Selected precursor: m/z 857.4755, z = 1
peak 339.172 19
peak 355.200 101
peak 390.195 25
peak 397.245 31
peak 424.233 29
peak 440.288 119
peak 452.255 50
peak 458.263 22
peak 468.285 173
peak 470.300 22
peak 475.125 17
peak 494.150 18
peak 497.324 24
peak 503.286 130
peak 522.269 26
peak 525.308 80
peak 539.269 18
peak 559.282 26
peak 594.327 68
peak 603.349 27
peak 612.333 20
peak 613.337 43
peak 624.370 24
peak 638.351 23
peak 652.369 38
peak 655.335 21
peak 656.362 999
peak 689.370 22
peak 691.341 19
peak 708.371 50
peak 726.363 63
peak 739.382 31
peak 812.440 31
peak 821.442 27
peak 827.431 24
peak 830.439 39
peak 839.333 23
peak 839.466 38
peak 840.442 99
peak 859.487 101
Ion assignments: 468.29 (b5) | 503.29 (y5) | 440.29 (a5) | 355.20 (b4) | 840.44 (prec-NH3) | 525.31 (b6) | 594.33 (b7-H2O) | 726.36 (b8) | 708.37 (b8-H2O) | 839.47 (prec-H2O) | 397.25 (PSVI internal) | 390.20 (y4) | 689.37 (y7) | 612.33 (b7)
Match: APSVIGSNL (prob. 0.99)
Chemical formula: C37H64N10O13 | Calculated mass: 856.4654 Da | Error: +3.3 ppm | Intensity explained: 37% | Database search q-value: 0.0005 | From protein: Ankyrin repeat domain-containing protein 17 (ANKRD17, O75179) | Protein positions: 2442-2450 | Observed mass: 856.468 Da | Residues the ladder does not order: A1-P2, S3-V4

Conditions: The sample under study is from Homo sapiens. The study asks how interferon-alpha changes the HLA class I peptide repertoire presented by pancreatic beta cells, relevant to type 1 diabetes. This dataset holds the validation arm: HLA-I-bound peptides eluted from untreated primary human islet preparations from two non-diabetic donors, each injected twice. Protease: none. Spectra were acquired on timsTOF SCP.